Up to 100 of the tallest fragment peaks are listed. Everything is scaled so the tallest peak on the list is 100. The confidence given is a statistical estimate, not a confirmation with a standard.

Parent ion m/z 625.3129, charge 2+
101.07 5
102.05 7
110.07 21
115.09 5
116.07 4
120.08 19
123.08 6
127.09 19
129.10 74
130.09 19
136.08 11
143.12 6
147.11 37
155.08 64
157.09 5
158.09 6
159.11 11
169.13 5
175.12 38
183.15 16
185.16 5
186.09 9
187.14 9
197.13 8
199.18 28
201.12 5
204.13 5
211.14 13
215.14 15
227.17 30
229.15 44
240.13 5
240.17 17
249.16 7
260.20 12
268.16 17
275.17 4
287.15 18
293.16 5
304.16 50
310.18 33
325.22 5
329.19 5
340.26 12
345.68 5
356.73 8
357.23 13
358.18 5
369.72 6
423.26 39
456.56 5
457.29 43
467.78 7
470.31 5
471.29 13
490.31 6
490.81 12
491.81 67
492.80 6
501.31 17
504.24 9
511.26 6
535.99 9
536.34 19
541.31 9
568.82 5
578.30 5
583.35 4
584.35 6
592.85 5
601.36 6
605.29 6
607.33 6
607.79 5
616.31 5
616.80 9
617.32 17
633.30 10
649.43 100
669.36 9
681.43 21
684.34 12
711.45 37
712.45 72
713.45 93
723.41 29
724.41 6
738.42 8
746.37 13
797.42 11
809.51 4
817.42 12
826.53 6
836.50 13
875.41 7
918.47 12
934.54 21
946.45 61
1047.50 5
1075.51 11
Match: FRAEELAEER [99%]
PTMs: none
Molecular formula: C53H84N16O19
Precursor error: +1.1 ppm
Backbone bonds with an ion: 7 of 9
Taxon: Vibrio cholerae
Precursor neutral mass: 1248.611 Da
Stretches of unproven order: F1-A3
Assigned peaks: 102.05 -> E immonium; 120.08 -> F immonium; 158.09 -> y1-NH3; 175.12 -> y1; 287.15 -> b2-NH3; 304.16 -> y2; 358.18 -> b3-NH3; 504.24 -> y4; 616.31 -> precursor-H2O^2+; 616.80 -> precursor-NH3^2+; 617.32 -> y5; 633.30 -> b5; 746.37 -> y6; 817.42 -> b7; 875.41 -> y7; 946.45 -> b8; 1047.50 -> a9; 1075.51 -> b9

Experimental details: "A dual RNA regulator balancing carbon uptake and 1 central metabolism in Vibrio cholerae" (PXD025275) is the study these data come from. The sample derives from Vibrio cholerae O1 biovar El Tor str. N16961. The sample: material: cell lysate immunoprecipitate; genotype: wild type with SPA-tagged vcdP over-expression plasmid; treatment: anti-FLAG pull-down; medium: LB; time: mid-log phase. Digestion enzyme: trypsin. Spectra were acquired by HCD fragmentation; the instrument was Q Exactive Plus.